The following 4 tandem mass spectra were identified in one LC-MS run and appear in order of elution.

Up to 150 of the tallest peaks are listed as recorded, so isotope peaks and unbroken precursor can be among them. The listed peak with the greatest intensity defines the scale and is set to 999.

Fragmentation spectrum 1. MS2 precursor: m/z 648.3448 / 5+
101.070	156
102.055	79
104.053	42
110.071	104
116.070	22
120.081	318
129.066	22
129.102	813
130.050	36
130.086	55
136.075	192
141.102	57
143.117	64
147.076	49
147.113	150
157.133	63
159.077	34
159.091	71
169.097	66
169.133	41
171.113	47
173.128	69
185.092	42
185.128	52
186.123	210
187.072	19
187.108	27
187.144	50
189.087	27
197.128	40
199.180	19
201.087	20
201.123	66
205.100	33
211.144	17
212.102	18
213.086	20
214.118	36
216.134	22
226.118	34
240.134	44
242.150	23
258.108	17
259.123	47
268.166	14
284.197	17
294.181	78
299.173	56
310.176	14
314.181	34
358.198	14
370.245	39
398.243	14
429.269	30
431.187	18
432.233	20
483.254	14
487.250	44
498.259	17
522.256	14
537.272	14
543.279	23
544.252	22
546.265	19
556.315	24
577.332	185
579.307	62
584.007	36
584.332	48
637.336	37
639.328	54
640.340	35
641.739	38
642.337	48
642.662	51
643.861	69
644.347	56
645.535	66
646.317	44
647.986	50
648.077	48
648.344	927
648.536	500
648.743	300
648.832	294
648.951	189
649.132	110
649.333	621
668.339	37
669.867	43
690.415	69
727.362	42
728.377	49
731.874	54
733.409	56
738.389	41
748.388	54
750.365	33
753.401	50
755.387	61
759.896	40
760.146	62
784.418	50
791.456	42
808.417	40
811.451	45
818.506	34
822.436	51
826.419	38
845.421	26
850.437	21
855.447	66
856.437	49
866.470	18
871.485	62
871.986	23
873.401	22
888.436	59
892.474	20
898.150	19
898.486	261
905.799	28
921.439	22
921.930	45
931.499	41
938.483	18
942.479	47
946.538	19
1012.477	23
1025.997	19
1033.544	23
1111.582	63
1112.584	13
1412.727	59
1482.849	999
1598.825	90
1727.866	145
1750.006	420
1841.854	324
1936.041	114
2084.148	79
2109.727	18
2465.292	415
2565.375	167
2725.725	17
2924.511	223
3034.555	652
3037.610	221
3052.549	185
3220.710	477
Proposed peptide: GKQTMQVDEHARPQTTLEQLQKLPSVFK, 90%
Backbone bonds with an ion: 14 of 27 | Residues the ladder does not order: G1-K2, T4-M5, E9-H10, A11-E18, Q19-Q21, P24-S25
Labelled peaks:
101.070	imm. Q
102.055	imm. E
104.053	imm. M
110.071	imm. H
120.081	imm. F
129.102	y1-H2O
130.086	y1-NH3
147.113	y1
169.097	b2-NH3
186.123	b2
197.128	y3++
294.181	y2
314.181	b3
370.245	internal-LQK
546.265	b5
577.332	y5
648.344	precursor^5
690.415	y6
755.387	b7-H2O
818.506	y7
822.436	y21+++
845.421	b15-H2O++
855.447	y22+++
871.485	y15-H2O++
871.986	y15-H2O++ isotope
888.436	b8
898.150	y23+++
1025.997	b18++
2084.148	y18
2465.292	y21
2924.511	y25
3034.555	y26-H2O
3052.549	y26

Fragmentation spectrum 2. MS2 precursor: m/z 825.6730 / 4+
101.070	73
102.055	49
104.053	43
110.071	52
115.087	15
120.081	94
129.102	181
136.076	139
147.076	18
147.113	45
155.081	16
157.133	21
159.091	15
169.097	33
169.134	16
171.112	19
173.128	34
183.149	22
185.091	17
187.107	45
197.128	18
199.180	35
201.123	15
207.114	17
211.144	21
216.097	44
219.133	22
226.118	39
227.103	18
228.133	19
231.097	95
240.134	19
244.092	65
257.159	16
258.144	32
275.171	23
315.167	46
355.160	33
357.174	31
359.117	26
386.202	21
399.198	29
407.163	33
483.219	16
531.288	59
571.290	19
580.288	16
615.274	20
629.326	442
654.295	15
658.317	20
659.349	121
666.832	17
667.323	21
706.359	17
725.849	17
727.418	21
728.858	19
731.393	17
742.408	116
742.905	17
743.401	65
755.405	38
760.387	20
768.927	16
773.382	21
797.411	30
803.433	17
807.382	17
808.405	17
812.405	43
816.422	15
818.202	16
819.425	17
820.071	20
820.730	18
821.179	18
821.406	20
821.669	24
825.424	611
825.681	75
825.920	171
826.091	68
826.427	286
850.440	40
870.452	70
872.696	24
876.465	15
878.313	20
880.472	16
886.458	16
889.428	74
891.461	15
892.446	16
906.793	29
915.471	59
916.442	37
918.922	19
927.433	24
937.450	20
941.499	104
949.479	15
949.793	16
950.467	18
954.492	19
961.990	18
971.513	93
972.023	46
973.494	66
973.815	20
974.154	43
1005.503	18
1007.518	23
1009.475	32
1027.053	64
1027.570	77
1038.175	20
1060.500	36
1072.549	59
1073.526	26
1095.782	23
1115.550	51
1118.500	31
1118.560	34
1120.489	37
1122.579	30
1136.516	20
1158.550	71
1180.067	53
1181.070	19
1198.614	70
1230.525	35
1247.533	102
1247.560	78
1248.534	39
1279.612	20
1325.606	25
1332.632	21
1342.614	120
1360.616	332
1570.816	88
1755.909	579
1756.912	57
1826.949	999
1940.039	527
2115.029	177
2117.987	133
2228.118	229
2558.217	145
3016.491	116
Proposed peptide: SRTSVQTEDDQLIAGQSARAIMAQLPQEQK, 99%
Backbone bonds with an ion: 17 of 29 | Residues the ladder does not order: S1-V5, D9-Q11, G15-Q16, S17-A20, P26-E28
Labelled peaks:
101.070	imm. Q
102.055	imm. E
104.053	imm. M
129.102	y1-H2O
147.113	y1
169.097	internal-SV-H2O
183.149	internal-LP-CO
187.107	internal-SV
211.144	internal-LP
216.097	internal-QS
226.118	internal-PQ
228.133	internal-VQ
231.097	internal-TE
244.092	internal-DQ
257.159	y2-H2O
258.144	y2-NH3
275.171	y2
315.167	y5++
355.160	internal-PQE
357.174	internal-DQL
359.117	internal-DDQ
386.202	y3-H2O
483.219	internal-PQEQ
531.288	b5
615.274	b11-H2O++
629.326	y5
659.349	b6
728.858	b13-NH3++
742.408	y6
760.387	b7
821.179	precursor-H2O++++
821.406	precursor-NH3++++
870.452	y7
889.428	b8
941.499	y8
961.990	y18-NH3++
1027.053	y19++
1072.549	y9
1180.067	b22++
1230.525	b11-NH3
1247.560	b11
1279.612	b24++
1332.632	a12
1342.614	b12-H2O
1360.616	b12
1570.816	y14
1755.909	y16
1756.912	y16 isotope
1826.949	y17
1940.039	y18
2115.029	b20
2228.118	b21
2558.217	b24

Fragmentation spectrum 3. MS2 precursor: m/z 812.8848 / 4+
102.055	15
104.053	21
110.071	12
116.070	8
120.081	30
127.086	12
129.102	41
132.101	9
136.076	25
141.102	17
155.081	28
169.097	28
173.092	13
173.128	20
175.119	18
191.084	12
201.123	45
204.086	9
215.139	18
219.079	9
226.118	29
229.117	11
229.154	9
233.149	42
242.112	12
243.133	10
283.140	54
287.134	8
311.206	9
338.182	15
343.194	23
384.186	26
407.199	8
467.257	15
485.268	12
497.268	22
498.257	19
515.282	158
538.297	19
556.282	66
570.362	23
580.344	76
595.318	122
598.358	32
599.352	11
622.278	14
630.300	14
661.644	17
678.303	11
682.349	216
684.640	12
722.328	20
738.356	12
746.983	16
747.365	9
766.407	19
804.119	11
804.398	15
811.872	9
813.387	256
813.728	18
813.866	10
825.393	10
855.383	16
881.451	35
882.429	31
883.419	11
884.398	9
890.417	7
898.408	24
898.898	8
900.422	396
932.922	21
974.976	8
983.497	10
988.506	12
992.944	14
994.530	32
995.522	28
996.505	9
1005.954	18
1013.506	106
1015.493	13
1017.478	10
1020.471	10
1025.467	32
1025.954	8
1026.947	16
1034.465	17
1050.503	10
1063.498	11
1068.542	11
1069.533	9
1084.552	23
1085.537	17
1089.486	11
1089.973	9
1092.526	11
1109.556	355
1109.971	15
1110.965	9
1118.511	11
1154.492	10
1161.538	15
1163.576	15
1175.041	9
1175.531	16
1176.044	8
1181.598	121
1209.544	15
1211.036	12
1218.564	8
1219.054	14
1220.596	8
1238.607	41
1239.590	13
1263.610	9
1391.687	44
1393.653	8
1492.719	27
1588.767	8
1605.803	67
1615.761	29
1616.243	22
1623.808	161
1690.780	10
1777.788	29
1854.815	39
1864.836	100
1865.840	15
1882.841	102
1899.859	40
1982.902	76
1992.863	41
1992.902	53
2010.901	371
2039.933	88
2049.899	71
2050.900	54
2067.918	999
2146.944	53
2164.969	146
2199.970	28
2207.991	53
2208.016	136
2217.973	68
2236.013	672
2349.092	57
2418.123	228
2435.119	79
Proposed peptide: [Acetyl]-MDFSRQSFHRSLSSSSQGPALSMSGSLYR, 90%
Backbone bonds with an ion: 13 of 28 | Residues the ladder does not order: M1-S15, S26-L27
Labelled peaks:
104.053	imm. M
110.071	imm. H
120.081	imm. F
127.086	internal-GP-CO
136.076	imm. Y
141.102	internal-PA-CO
155.081	internal-GP
169.097	internal-PA
173.128	internal-SL-CO
175.119	y1
191.084	internal-SM-CO
201.123	internal-SL
219.079	internal-SM
226.118	internal-GPA
283.140	internal-QGP
338.182	y2
407.199	y7++
538.297	y4
595.318	y5
682.349	y6
722.328	b19+++
898.408	b15++
900.422	y8
932.922	b16-H2O++
1005.954	b17++
1013.506	y9
1025.467	b28+++
1025.954	b18-NH3++
1034.465	b18++
1084.552	y10
1118.511	b20++
1163.576	y11-H2O
1175.041	b21++
1181.598	y11
1218.564	b22++
1220.596	y12-H2O
1238.607	y12
1690.780	b14-H2O
1777.788	b15-H2O
1864.836	b16-H2O
1865.840	b16-H2O isotope
1882.841	b16
1982.902	a17
1992.902	b17-H2O
2010.901	b17
2039.933	a18
2049.899	b18-H2O
2050.900	b18-H2O isotope
2067.918	b18
2146.944	b19-H2O
2164.969	b19
2208.016	a20
2236.013	b20
2349.092	b21
2418.123	b22-H2O

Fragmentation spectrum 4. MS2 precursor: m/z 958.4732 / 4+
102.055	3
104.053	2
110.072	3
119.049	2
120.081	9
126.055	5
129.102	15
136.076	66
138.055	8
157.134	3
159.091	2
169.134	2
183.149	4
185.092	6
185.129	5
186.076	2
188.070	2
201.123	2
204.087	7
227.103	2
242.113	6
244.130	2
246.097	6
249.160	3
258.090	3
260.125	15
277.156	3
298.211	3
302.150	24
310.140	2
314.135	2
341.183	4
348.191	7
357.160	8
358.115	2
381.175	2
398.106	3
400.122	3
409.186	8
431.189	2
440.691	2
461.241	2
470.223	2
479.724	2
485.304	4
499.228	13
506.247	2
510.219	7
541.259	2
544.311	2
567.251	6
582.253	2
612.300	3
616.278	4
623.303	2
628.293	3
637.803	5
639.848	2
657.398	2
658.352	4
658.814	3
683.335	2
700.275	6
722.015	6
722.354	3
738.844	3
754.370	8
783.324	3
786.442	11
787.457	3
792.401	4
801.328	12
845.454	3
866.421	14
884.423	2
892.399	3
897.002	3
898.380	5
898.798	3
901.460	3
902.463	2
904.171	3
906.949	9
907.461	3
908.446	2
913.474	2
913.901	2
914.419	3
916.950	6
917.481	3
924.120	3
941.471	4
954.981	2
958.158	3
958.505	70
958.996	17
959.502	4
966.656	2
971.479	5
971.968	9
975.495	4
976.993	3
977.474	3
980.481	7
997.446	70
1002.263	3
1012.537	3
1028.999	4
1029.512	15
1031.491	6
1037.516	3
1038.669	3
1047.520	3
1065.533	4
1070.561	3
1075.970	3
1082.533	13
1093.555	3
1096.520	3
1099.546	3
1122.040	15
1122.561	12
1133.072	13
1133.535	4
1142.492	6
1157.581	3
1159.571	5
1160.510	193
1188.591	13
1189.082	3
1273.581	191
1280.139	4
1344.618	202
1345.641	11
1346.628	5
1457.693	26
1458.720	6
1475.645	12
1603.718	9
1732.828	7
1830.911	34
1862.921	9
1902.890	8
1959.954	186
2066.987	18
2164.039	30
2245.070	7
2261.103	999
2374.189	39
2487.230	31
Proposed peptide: SPEEGAETPVYLALLPPDAEGPHGQFVQDKKVEPW, 90%
Backbone bonds with an ion: 18 of 34 | Residues the ladder does not order: S1-P2, E4-E7, D18-Q28, K31-V32, P34-W35
Labelled peaks:
102.055	imm. E
110.072	imm. H
120.081	imm. F
136.076	imm. Y
157.134	internal-LA-CO
159.091	imm. W
185.092	b2
185.129	internal-LA
227.103	internal-PE
244.130	internal-DK
249.160	internal-YL-CO
277.156	internal-YL
298.211	internal-LAL
302.150	y2
310.140	internal-PPD
314.135	b3
348.191	internal-YLA
381.175	internal-PPDA
431.189	y3
461.241	internal-TPVY
485.304	internal-KKVE
510.219	internal-PPDAE
544.311	internal-PVYLA
657.398	internal-PVYLAL
658.352	y5
700.275	b7
722.015	y19+++
722.354	y19+++ isotope
754.370	y20+++
783.324	b8-H2O
786.442	y6
801.328	b8
898.380	b9
901.460	y7
902.463	y7 isotope
997.446	b10
1082.533	y19++
1122.040	y20-H2O++
1122.561	y20-NH3++
1142.492	b11-H2O
1160.510	b11
1273.581	b12
1344.618	b13
1457.693	b14
1458.720	y26-NH3++
1862.921	y16-H2O
2066.987	y18
2164.039	y19
2261.103	y20
2374.189	y21
2487.230	y22

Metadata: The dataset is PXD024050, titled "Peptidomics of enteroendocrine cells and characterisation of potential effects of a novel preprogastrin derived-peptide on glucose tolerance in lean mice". The analysed material came from Mus musculus. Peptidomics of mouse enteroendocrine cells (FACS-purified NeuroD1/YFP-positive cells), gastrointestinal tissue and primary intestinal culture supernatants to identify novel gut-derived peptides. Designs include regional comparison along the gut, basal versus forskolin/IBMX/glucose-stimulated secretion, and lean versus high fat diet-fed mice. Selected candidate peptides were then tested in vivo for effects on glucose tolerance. Proteins were proteolysed with trypsin. The peptides were measured on Q Exactive.